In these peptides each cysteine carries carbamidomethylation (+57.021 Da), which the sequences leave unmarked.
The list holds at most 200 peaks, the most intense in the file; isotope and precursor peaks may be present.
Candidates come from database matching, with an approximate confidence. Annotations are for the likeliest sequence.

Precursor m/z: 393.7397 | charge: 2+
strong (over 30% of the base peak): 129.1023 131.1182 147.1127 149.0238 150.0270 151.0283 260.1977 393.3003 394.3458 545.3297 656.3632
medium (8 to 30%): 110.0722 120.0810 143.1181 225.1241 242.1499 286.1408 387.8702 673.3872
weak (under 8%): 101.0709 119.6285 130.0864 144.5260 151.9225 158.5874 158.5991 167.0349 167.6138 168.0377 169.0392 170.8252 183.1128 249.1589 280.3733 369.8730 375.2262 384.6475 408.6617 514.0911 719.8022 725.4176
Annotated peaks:
- y_5, 545.3297
- y_2, 260.1977
- y_6-17, 656.3632
- y_1, 147.1127
- y_1-18, 129.1023
- b_2, 242.1499
- b_2-17, 225.1241
- y_6, 673.3872
- internal GID, 286.1408
- y_3, 375.2262
- y_1-17, 130.0864
- imm Q, 101.0709
Putative peptide: LQGIDLK
Probability: 98%
Modified residues: none
Precursor error: +0.2 ppm
Share of listed intensity explained: 45%
Residues the ladder does not order: G3-I4

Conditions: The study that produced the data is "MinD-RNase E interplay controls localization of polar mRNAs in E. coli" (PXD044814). Source organism: Escherichia coli. Conditions of this sample: strain: chi1488 (minicell-producing); material: minicells (cell poles); extract: anti-GFP pull-down of MS2-GFP-bound RNA, on-bead tryptic digest. Digested with trypsin. Instrument: Q Exactive Plus. Processing: isotope clusters collapsed and converted to charge 1; other peaks left as measured.